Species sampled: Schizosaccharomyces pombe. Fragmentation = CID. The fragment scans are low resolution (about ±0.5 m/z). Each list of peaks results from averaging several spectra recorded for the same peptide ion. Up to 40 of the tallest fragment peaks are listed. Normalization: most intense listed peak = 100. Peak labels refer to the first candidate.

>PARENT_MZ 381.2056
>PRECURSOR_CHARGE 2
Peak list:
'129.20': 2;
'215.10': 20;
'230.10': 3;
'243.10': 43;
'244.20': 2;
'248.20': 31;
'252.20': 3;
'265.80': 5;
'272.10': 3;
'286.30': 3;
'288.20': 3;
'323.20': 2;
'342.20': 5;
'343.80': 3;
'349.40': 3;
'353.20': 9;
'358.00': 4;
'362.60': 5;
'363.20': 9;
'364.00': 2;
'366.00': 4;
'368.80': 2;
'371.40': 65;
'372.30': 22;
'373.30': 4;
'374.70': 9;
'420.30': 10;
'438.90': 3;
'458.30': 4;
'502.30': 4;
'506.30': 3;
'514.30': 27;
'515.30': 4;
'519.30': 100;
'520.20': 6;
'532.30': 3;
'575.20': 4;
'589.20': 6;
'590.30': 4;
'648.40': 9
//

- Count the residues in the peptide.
  Residues: 7.

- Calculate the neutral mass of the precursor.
  Take the m/z, subtract 1.00728, multiply what remains by 2, and you get 760.397 Da.

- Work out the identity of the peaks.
  248.20 = y2, 363.20 = y3, 420.30 = y4, 519.30 = y5, 648.40 = y6, 243.10 = b2, 342.20 = b3, 514.30 = b5, 129.20 = y1-H2O, 230.10 = y2-H2O, 502.30 = y5-NH3, 215.10 = a2, 515.30 = b5 M+1, 520.20 = y5 M+1

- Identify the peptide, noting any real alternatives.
  IEVGDTK
Certainty: 0.99

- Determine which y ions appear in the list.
  y2, y3, y4, y5 and y6.

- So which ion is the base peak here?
  Assignment for m/z 519.30: y5, i.e. the last 5 residues (VGDTK), charge 1+.